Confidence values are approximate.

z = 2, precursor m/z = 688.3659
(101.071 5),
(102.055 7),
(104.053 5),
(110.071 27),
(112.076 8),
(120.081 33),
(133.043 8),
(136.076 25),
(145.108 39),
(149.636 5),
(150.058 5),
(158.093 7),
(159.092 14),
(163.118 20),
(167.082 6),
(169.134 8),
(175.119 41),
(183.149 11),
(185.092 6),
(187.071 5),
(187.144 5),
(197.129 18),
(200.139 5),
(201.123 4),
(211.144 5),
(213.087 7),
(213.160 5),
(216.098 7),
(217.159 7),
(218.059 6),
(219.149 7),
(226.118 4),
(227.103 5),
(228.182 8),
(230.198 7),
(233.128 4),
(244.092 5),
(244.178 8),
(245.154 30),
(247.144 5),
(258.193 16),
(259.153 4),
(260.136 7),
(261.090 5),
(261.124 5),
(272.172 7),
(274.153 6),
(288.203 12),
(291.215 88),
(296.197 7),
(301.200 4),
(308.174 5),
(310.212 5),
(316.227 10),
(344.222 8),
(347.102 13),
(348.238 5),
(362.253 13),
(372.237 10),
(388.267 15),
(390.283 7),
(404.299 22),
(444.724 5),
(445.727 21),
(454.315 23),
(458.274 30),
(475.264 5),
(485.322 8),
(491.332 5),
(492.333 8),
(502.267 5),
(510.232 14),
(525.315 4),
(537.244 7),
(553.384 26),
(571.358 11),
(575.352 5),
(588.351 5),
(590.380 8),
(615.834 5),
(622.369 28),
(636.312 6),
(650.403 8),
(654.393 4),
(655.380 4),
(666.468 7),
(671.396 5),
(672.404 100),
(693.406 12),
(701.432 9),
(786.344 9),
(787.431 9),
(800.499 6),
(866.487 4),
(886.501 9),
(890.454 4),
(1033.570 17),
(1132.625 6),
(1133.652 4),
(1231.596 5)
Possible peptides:
1. (itraq4)-YSDFEWLK(itraq4) (good)
Mods: an iTRAQ 4-plex tag on the N-terminus and an iTRAQ 4-plex tag on K8 | Precursor mass error: +7.9 ppm | Share of listed intensity explained: 23% | Cleavages seen: 5 of 7 | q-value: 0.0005 | Source protein: Sorting nexin-12 (Snx12, O70493) | Species: Mus musculus | Measured neutral mass: 1374.717 Da | Residues the ladder does not order: S2-D3, F4-E5
Peak identities:
291.215 → y1+
145.108 → tag ion
120.081 → immonium F
136.076 → immonium Y
404.299 → y2+
510.232 → b3+
159.092 → immonium W
786.344 → b5+
590.380 → y3+
102.055 → immonium E
308.174 → b1+
866.487 → y5+

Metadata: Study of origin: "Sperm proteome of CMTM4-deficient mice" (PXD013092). The sample is from Mus musculus. The sample: material: sperm; itraq mix: Cmtm4 knockout and wild type. Digest: trypsin. Spectra from Q Exactive.